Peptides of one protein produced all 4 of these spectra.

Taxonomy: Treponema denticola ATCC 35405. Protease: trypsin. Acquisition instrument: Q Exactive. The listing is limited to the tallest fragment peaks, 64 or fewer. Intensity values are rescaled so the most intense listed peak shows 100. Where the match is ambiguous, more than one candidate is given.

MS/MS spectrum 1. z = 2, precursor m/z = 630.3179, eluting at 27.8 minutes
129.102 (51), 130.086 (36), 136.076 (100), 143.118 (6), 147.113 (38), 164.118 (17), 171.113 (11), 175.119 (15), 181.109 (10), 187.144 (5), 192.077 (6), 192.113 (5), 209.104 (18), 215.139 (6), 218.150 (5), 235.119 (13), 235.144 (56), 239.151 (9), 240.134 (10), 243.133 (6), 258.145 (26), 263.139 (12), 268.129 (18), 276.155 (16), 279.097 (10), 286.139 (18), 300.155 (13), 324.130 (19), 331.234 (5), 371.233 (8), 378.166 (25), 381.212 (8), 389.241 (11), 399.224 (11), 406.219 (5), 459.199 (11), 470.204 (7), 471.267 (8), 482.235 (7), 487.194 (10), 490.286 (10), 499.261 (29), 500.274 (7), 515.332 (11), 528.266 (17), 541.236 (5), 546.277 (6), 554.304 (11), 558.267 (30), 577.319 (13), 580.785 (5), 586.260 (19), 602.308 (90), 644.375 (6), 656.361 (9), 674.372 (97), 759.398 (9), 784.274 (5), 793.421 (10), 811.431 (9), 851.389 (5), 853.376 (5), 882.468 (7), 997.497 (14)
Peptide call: VYDAHPSTLEK (confident)
Ion assignments: y(1)-H2O+ (129.102) | y(1)-NH3+ (130.086) | imm Y (136.076) | y(1)+ (147.113) | internal-AH-CO (181.109) | internal-TL-CO (187.144) | internal-AH (209.104) | internal-TL (215.139) | internal-HP (235.119) | a(2)+ (235.144) | internal-LE (243.133) | y(2)-H2O+ (258.145) | b(2)+ (263.139) | internal-PST-H2O (268.129) | y(2)+ (276.155) | internal-YD (279.097) | internal-PST (286.139) | internal-DAH (324.130) | y(3)-H2O+ (371.233) | b(3)+ (378.166) | y(3)+ (389.241) | internal-PSTL (399.224) | y(7)++ (406.219) | internal-YDAH (487.194) | y(4)+ (490.286) | internal-PSTLE (528.266) | a(5)+ (558.267) | y(5)+ (577.319) | y(10)++ (580.785) | b(5)+ (586.260) | y(6)-H2O+ (656.361) | y(6)+ (674.372) | y(7)-H2O+ (793.421) | y(7)+ (811.431) | b(8)-H2O+ (853.376) | y(8)+ (882.468) | y(9)+ (997.497)

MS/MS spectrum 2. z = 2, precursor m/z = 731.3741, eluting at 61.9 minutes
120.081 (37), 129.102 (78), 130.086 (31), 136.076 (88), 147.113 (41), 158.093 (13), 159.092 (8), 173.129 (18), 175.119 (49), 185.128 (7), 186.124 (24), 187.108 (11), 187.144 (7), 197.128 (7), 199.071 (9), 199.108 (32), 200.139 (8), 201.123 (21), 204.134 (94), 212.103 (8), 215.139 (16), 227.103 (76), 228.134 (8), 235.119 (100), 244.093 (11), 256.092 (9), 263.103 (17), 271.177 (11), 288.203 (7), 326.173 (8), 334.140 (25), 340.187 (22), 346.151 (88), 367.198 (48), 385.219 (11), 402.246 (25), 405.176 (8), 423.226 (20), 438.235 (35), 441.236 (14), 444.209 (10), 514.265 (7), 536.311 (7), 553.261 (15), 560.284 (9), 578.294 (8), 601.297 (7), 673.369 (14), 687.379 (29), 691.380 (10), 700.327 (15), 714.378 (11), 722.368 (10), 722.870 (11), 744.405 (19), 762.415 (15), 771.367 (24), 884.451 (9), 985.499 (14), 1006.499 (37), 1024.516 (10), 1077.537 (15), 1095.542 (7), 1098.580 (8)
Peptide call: HPEITIAFDAYGK (confident)
Ion assignments: imm F (120.081) | y(1)-H2O+ (129.102) | y(1)-NH3+ (130.086) | imm Y (136.076) | y(1)+ (147.113) | internal-IA (185.128) | y(2)-H2O+ (186.124) | y(2)-NH3+ (187.108) | internal-IT-CO (187.144) | internal-IT-H2O (197.128) | internal-PE-CO (199.108) | y(2)+ (204.134) | internal-IT (215.139) | internal-PE (227.103) | b(2)+ (235.119) | internal-FD (263.103) | internal-AFD (334.140) | internal-PEI (340.187) | b(3)-H2O+ (346.151) | y(3)+ (367.198) | internal-AFDA (405.176) | y(4)+ (438.235) | internal-PEIT (441.236) | y(5)+ (553.261) | b(5)-H2O+ (560.284) | b(5)+ (578.294) | b(6)-H2O+ (673.369) | b(6)+ (691.380) | y(6)+ (700.327) | p-H2O++ (722.368) | p-H2O++ iso1 (722.870) | b(7)-H2O+ (744.405) | b(7)+ (762.415) | y(7)+ (771.367) | y(8)+ (884.451) | y(9)+ (985.499) | b(9)-H2O+ (1006.499) | b(9)+ (1024.516) | b(10)-H2O+ (1077.537) | b(10)+ (1095.542) | y(10)+ (1098.580)

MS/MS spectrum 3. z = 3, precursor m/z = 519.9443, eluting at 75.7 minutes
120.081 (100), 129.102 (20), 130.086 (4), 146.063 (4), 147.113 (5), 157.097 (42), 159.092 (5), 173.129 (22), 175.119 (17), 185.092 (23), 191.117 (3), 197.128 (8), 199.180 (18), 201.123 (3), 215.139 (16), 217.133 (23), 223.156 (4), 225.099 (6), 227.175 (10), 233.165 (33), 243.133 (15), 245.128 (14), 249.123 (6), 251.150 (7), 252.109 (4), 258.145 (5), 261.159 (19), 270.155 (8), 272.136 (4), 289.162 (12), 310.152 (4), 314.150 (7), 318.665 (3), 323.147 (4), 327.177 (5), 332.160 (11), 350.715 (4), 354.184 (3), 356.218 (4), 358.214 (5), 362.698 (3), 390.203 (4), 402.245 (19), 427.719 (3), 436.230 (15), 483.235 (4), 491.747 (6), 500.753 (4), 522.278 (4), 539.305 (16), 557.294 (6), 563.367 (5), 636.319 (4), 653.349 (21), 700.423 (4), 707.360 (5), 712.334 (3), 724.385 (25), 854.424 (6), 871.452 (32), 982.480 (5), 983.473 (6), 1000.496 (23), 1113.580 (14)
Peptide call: SPFLLEFANHLNR (confident)
Ion assignments: imm F (120.081) | a(2)+ (157.097) | y(1)+ (175.119) | b(2)+ (185.092) | internal-LL-CO (199.180) | internal-LE-CO (215.139) | internal-PF-CO (217.133) | internal-HL-CO (223.156) | internal-LL (227.175) | internal-FL-CO (233.165) | internal-LE (243.133) | internal-PF (245.128) | internal-HL (251.150) | internal-NH (252.109) | internal-FL (261.159) | y(4)++ (270.155) | y(2)-NH3+ (272.136) | y(2)+ (289.162) | b(3)-H2O+ (314.150) | y(5)-NH3++ (318.665) | internal-ANH (323.147) | y(5)++ (327.177) | b(3)+ (332.160) | y(6)-NH3++ (354.184) | internal-LLE (356.218) | internal-PFL (358.214) | y(6)++ (362.698) | internal-LEF (390.203) | y(3)+ (402.245) | y(7)-NH3++ (427.719) | y(7)++ (436.230) | y(8)-H2O++ (491.747) | y(8)++ (500.753) | y(4)-NH3+ (522.278) | y(4)+ (539.305) | y(9)++ (557.294) | y(5)-NH3+ (636.319) | y(5)+ (653.349) | y(6)-NH3+ (707.360) | y(6)+ (724.385) | y(7)-NH3+ (854.424) | y(7)+ (871.452) | y(8)-H2O+ (982.480) | y(8)-NH3+ (983.473) | y(8)+ (1000.496) | y(9)+ (1113.580)

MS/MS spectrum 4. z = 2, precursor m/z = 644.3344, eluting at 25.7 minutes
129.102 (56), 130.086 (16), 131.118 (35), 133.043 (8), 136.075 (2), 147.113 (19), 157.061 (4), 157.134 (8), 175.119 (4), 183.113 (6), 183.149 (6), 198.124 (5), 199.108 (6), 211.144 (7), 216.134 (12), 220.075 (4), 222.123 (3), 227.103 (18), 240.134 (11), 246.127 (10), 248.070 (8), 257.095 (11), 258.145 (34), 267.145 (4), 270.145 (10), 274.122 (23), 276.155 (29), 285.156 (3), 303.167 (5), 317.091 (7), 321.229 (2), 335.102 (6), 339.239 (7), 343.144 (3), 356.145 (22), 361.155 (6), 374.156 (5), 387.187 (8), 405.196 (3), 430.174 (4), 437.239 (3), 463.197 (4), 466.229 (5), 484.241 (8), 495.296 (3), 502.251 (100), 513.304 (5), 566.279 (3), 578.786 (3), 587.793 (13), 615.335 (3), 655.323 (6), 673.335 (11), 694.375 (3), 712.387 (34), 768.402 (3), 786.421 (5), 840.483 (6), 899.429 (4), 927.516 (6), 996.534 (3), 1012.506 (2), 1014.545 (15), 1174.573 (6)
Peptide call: IC[+57.0215]SSKPIPEEK (confident)
Ion assignments: y(1)-H2O+ (129.102) | y(1)-NH3+ (130.086) | imm C(cam) (133.043) | y(1)+ (147.113) | internal-PI-CO (183.149) | internal-SK-H2O (198.124) | internal-PE-CO (199.108) | internal-PI (211.144) | internal-SK (216.134) | internal-C[+57.0215]S-CO (220.075) | internal-PE (227.103) | a(2)+ (246.127) | internal-C[+57.0215]S (248.070) | y(2)-H2O+ (258.145) | b(2)+ (274.122) | y(2)+ (276.155) | internal-SSK-H2O (285.156) | internal-SSK (303.167) | internal-C[+57.0215]SS-H2O (317.091) | internal-C[+57.0215]SS (335.102) | internal-KPI (339.239) | b(3)-H2O+ (343.144) | internal-PEE (356.145) | b(3)+ (361.155) | y(3)-H2O+ (387.187) | y(3)+ (405.196) | b(4)-H2O+ (430.174) | internal-PIPE (437.239) | internal-C[+57.0215]SSK (463.197) | y(4)-H2O+ (484.241) | y(4)+ (502.251) | internal-PIPEE (566.279) | y(10)-H2O++ (578.786) | y(10)++ (587.793) | y(5)+ (615.335) | b(6)-H2O+ (655.323) | b(6)+ (673.335) | y(6)-H2O+ (694.375) | y(6)+ (712.387) | b(7)-H2O+ (768.402) | b(7)+ (786.421) | y(7)+ (840.483) | y(8)+ (927.516) | y(9)-H2O+ (996.534) | b(9)+ (1012.506) | y(9)+ (1014.545) | y(10)+ (1174.573)

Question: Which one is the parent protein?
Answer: Pyridine nucleotide-disulphide oxidoreductase family protein (TDE_2167, Q73KQ0).

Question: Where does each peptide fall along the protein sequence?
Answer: SPFLLEFANHLNR (22-34), HPEITIAFDAYGK (137-149), ICSSKPIPEEK (332-342), VYDAHPSTLEK (875-885).

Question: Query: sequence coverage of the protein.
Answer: Coverage 5% (48/914 residues).